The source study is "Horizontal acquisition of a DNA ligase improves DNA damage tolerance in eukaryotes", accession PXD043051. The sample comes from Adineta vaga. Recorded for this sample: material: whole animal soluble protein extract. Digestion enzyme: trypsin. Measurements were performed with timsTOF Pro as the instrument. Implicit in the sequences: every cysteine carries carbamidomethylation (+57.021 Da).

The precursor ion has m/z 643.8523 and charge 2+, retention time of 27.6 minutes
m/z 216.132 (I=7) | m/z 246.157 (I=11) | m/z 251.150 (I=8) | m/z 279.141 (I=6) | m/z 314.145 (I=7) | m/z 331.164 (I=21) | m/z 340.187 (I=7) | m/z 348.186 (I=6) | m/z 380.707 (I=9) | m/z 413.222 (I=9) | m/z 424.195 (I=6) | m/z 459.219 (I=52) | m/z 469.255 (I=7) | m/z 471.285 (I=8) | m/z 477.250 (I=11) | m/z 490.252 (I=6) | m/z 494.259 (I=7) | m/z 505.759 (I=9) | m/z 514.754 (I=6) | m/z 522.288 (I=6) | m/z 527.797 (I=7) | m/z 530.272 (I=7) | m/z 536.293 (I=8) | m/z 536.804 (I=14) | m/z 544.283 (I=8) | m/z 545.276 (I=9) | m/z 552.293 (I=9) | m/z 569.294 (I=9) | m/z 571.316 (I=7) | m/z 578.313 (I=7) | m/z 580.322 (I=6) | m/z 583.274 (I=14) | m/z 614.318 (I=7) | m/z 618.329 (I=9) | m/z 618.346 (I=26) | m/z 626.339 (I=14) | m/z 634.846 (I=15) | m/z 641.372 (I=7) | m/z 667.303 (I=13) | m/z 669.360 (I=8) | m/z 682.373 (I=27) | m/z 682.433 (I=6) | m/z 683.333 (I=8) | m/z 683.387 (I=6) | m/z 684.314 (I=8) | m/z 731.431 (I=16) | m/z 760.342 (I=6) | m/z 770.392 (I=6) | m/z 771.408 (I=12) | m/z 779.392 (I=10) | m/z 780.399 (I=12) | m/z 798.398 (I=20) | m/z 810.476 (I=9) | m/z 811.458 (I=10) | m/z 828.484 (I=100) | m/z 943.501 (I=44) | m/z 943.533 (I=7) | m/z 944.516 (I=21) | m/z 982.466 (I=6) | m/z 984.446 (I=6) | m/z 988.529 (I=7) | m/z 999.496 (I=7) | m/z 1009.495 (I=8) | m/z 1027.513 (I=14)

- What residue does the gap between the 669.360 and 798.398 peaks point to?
  gap=129.038; residue=glutamate (E); residue mass=129.043

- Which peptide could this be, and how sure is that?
  GASKDPIEQTIK
Match probability: 0.99

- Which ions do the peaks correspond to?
  * 216.132 = int SK
* 331.164 = int SKD
* 340.187 = int PIE
* 459.219 = b5
* 471.285 = y4-H2O
* 527.797 = y9-NH3++
* 569.294 = int PIEQT
* 571.316 = y10-NH3++
* 618.346 = y5
* 634.846 = precursor-H2O++
* 669.360 = b7
* 682.373 = int PIEQTI
* 731.431 = y6
* 780.399 = b8-H2O
* 798.398 = b8
* 810.476 = y7-H2O
* 811.458 = y7-NH3
* 828.484 = y7
* 943.501 = y8
* 1009.495 = b10-H2O
* 1027.513 = b10

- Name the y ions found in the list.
  y5, y6, y7 and y8.

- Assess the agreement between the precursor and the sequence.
  We calculate m/z 643.8512, so the error is +1.8 ppm.